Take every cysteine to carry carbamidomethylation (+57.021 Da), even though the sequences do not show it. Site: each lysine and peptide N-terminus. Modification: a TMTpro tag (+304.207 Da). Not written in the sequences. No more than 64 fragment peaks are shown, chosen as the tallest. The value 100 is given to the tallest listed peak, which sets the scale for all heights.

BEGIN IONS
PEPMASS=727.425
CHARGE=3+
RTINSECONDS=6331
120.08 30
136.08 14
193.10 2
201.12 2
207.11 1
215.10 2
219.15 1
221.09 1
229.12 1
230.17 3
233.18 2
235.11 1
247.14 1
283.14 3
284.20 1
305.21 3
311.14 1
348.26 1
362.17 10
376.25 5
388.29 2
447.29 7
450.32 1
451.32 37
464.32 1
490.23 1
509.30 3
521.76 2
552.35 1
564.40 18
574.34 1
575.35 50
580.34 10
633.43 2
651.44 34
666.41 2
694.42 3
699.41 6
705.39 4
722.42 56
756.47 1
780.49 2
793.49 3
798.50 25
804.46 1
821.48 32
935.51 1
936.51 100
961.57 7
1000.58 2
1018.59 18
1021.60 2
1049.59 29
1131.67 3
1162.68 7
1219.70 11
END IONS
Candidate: AAQFVDLLGYFSLK
Posterior probability: 99%
Formula: C92[13C]14H164N18[15N]4O26
Calculated mass: 2179.2538 Da
Share of listed intensity explained: 94%
Species: Rattus norvegicus
Observed mass: 2179.253 Da
Order not shown by the fragments: none
Annotation: immonium F at 120.08 | immonium Y at 136.08 | int. GY-CO at 193.10 | int. SL at 201.12 | int. FS-CO at 207.11 | int. VD at 215.10 | int. FV-CO at 219.15 | int. GY at 221.09 | int. DL at 229.12 | int. FS at 235.11 | int. FV at 247.14 | int. YF-CO at 283.14 | int. LLG at 284.20 | tag ion at 305.21 | int. YF at 311.14 | a1 at 348.26 | int. FVD at 362.17 | b1 at 376.25 | b2 at 447.29 | y1 at 451.32 | int. QFVD at 490.23 | y2 at 564.40 | b3 at 575.35 | y3-H2O at 633.43 | y3 at 651.44 | a4 at 694.42 | b4-NH3 at 705.39 | b4 at 722.42 | y4-H2O at 780.49 | a5 at 793.49 | y4 at 798.50 | b5-NH3 at 804.46 | b5 at 821.48 | b6 at 936.51 | y5 at 961.57 | y6-H2O at 1000.58 | y6 at 1018.59 | a7 at 1021.60 | b7 at 1049.59 | y7 at 1131.67 | b8 at 1162.68 | b9 at 1219.70

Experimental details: The material is from Rattus norvegicus. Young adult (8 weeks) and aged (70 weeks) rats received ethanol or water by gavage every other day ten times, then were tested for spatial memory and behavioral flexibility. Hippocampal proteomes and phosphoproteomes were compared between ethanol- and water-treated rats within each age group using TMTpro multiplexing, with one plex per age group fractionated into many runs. Recorded for this sample: material: hippocampus; time: aged (70 weeks old at start); tmt mix: ethanol gavage and water gavage rats; fraction: 2. The digest was prepared with trypsin. The measurements were made on Q Exactive HF.